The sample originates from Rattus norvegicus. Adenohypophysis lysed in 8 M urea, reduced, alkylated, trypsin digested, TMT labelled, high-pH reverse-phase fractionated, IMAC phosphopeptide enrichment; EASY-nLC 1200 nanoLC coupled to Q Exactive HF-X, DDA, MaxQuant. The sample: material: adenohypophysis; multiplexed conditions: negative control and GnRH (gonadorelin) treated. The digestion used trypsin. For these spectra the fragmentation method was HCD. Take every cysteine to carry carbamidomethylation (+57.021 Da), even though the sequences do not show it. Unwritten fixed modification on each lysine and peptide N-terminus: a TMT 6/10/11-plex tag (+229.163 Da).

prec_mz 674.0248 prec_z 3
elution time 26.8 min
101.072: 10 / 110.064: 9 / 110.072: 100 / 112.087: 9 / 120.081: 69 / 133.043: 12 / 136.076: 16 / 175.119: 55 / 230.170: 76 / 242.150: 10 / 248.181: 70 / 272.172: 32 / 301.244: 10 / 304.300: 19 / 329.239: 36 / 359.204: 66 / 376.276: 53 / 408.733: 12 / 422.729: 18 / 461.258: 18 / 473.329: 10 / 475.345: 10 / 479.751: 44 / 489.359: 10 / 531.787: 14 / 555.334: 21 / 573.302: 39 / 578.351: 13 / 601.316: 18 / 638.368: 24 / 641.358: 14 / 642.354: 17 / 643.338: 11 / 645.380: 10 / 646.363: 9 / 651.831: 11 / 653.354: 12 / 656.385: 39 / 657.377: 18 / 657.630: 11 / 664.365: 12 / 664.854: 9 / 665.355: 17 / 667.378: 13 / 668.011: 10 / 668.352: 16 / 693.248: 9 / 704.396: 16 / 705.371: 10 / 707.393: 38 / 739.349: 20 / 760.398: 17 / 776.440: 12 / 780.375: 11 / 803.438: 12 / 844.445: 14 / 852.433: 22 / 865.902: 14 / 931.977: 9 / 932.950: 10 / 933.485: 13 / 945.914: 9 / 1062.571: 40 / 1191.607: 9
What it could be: {"QTFTHNPLLQHDPSR": "99%"}
Modified residues: only the fixed ones
Chemical formula: C86[13C]4H139N26[15N]O26
Theoretical neutral mass: 2019.0489 Da
Mass error: +1.8 ppm
Share of listed intensity explained: 45%
Bond coverage: 7 of 14
Neutral mass: 2019.053 Da
Order not fixed by the main ion series: Q1-T4, P7-L8, Q10-D12, P13-S14
Identified fragments:
101.07: immonium Q
110.07: immonium H
112.09: immonium R-NH3
120.08: immonium F
175.12: y1
230.17: whole tag
359.20: y3
422.73: b5(2+)
479.75: b6(2+)
531.79: y9(2+)
578.35: a3
641.36: b9(2+)
668.35: precursor-NH3(3+)
707.39: b4
739.35: y6
844.45: b5
852.43: y7
1062.57: y9